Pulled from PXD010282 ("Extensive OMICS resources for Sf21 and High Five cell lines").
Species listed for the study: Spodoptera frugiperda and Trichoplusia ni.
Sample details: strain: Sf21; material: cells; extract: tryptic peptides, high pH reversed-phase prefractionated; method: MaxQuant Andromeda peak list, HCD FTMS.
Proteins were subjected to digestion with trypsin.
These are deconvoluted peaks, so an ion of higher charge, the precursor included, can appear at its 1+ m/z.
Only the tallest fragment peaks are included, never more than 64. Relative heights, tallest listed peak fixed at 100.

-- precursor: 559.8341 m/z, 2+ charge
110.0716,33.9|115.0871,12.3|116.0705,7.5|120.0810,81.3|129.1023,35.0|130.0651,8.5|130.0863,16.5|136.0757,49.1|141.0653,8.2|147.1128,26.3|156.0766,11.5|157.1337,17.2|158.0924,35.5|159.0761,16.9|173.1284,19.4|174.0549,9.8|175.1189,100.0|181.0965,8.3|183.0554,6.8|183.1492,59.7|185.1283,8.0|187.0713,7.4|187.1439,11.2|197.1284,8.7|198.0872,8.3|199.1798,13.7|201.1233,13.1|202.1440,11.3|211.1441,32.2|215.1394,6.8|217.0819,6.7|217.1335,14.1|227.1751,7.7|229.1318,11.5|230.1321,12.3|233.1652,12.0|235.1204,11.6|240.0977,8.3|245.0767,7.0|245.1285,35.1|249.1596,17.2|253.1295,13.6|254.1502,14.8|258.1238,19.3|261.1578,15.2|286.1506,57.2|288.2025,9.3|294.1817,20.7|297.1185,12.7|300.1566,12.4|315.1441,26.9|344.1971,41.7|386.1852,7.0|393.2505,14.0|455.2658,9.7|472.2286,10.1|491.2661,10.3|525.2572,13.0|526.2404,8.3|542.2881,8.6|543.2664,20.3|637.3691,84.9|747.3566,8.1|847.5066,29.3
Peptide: ASLPLPFVFK [0.99]
Mods: none | Formula: C57H87N11O12 | Precursor error: +0.1 ppm | Share of listed intensity explained: 32% | Cleavages seen: 6 of 9 | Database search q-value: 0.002 | Measured neutral mass: 1117.654 Da | Order taken from the database: A1-S2, P4-L5, P6-F7
Peak identities: y1 (147.1128) | y2 (294.1817) | y3 (393.2505) | y5 (637.3691) | y7 (847.5066) | b2 (159.0761) | y1-H2O (129.1023) | y1-NH3 (130.0863) | b2-H2O (141.0653) | b3-H2O (254.1502) | internal-PFV (344.1971) | internal-PLPF (455.2658) | internal-PFVF (491.2661) | Imm-F (120.0810)